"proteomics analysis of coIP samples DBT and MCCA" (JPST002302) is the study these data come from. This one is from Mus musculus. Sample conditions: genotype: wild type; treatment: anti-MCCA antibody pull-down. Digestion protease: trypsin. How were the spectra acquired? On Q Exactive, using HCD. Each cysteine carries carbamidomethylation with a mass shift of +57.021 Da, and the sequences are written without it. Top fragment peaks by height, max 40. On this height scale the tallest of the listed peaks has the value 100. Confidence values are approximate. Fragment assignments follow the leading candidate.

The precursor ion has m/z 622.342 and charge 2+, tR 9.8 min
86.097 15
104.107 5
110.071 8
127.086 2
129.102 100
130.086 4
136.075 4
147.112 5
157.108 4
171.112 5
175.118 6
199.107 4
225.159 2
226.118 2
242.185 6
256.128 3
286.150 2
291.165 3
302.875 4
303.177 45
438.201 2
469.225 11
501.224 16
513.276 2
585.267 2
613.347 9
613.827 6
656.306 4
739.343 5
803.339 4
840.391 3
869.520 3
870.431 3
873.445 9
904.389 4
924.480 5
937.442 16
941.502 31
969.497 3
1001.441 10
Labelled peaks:
y1	175.118
y2	303.177
b4	513.276
b8	941.502
y1-18	157.108
y2-17	286.150
b8-17	924.480
precursor-18^2	613.347
precursor-17^2	613.827
imm L/I	86.097
Match: RQVEVLTN[Deamidated]QR (prob. 50%)
Measured neutral mass: 1242.669 Da